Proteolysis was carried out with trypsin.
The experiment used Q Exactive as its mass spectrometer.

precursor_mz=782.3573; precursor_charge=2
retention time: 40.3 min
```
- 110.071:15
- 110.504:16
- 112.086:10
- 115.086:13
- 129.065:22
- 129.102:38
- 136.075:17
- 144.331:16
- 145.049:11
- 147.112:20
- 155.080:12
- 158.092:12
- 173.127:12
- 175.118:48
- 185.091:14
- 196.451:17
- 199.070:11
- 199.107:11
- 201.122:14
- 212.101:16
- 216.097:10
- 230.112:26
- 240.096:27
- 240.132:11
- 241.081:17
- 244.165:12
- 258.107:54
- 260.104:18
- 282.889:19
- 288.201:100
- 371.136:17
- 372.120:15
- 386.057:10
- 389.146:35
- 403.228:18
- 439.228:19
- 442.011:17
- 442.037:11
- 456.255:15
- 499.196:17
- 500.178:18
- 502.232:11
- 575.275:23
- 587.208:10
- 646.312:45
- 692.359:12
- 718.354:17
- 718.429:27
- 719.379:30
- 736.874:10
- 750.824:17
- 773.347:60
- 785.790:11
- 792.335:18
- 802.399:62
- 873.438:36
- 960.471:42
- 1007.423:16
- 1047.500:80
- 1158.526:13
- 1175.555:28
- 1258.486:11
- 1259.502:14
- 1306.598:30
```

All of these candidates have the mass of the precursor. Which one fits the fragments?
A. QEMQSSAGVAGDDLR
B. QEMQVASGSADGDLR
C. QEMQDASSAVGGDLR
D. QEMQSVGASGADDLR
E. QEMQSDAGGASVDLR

It's A: QEMQSSAGVAGDDLR. b and y ions with a match: 13 for A, 10 for B, 8 for C, 10 for D and 9 for E.

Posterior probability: 99%
Fragment assignments:
- 288.201: y2
- 1047.500: y11
- 802.399: y8
- 773.347: p-H2O++
- 258.107: b2
- 175.118: y1
- 646.312: y6
- 960.471: y10
- 873.438: y9
- 389.146: b3
- 1306.598: y13
- 1175.555: y12
- 240.096: b2-H2O
- 230.112: a2
- 575.275: y5
- 129.065: internal AG
- 260.104: internal MQ
- 500.178: b4-NH3
- 403.228: y3
- 371.136: b3-H2O
- 241.081: b2-NH3
- 499.196: b4-H2O
- 372.120: b3-NH3
- 1158.526: y12-NH3
- 158.092: y1-NH3
- 1258.486: b13-H2O
- 112.086: immonium R-NH3
- 216.097: internal QS
- 587.208: b5-NH3